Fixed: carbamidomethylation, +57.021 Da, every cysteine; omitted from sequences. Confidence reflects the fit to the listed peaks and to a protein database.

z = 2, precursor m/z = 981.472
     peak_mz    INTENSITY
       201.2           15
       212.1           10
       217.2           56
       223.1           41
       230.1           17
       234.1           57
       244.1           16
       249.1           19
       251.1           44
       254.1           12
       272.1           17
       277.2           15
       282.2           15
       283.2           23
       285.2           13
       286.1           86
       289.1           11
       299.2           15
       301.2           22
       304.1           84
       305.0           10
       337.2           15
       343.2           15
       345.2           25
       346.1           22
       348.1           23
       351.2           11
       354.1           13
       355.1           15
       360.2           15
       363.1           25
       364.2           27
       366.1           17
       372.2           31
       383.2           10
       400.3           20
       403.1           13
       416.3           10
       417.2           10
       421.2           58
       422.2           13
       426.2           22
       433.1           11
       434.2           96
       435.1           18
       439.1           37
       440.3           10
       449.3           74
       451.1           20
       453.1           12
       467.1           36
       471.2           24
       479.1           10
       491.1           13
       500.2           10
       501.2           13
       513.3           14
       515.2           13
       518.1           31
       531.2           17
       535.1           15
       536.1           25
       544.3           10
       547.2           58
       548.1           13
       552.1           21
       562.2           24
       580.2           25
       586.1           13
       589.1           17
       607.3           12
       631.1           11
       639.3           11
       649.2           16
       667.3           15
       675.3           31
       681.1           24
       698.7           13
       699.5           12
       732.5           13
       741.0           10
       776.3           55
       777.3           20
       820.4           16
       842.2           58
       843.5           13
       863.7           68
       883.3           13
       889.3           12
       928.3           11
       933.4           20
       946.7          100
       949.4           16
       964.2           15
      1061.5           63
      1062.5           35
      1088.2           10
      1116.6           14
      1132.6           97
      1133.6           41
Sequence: TDSYLSYADGLTQIAESK
ID confidence: 99%
PTMs: none
Bonds covered: 13 of 17
Protein: Plipastatin synthase subunit A (ppsA, P39845)
Stretches of unproven order: T1-D2, D9-L11, S17-K18
Interpreted peaks:
234.1 → y(2)
363.1 → y(3)
434.2 → y(4)
547.2 → y(5)
675.3 → y(6)
776.3 → y(7)
1061.5 → y(10)
531.2 → y(10)++
1132.6 → y(11)
217.2 → b(2)
304.1 → b(3)
467.1 → b(4)
580.2 → b(5)
667.3 → b(6)
286.1 → b(3)-H2O
562.2 → b(5)-H2O
649.2 → b(6)-H2O
883.3 → b(8)-H2O
439.1 → a(4)
435.1 → y(4) M+1
548.1 → y(5) M+1
777.3 → y(7) M+1
1062.5 → y(10) M+1
1133.6 → y(11) M+1

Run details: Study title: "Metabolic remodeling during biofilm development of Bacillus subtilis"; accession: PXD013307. The sample originates from Bacillus subtilis subsp. subtilis NCIB 3610 = ATCC 6051 = DSM 10. The enzyme used for digestion was trypsin. Note that fragmentation was by HCD. Fragment tolerance: 0.5 m/z.